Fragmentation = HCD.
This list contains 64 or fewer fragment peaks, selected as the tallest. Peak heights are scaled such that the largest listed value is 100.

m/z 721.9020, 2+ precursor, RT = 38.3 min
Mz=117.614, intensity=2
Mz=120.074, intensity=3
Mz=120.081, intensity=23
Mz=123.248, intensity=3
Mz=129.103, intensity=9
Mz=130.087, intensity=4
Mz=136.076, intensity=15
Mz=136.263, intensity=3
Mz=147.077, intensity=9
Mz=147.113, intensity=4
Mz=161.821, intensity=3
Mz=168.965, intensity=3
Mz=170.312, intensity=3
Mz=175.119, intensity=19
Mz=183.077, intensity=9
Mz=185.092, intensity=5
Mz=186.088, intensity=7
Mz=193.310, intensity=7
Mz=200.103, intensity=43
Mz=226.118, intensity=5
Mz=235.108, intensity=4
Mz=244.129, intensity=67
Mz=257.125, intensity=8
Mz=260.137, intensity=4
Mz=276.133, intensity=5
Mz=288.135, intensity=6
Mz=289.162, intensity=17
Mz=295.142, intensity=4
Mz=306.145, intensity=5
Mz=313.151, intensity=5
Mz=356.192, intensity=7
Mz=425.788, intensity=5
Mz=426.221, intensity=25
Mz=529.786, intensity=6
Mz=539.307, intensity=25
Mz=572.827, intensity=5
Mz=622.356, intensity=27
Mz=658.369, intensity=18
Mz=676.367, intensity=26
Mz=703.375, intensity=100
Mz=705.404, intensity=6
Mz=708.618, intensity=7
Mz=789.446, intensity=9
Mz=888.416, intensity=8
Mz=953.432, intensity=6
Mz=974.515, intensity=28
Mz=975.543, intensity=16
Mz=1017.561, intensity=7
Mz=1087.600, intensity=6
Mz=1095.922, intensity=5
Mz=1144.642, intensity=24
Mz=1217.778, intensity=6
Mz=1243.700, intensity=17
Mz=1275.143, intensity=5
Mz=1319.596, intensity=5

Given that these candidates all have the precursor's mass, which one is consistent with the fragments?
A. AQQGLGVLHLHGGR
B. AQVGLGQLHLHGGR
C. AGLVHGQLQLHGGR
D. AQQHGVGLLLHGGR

The answer is B, AQVGLGQLHLHGGR.

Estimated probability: 0.99
Fragment matches: 175.119 [y1]; 183.077 [b2-NH3]; 186.088 [int(GQ)]; 200.103 [b2]; 289.162 [y3]; 356.192 [b4]; 426.221 [y4]; 539.307 [y5]; 572.827 [y11++]; 622.356 [y12++]; 676.367 [y6]; 789.446 [y7]; 974.515 [y9]; 1087.600 [y10]; 1144.642 [y11]; 1243.700 [y12]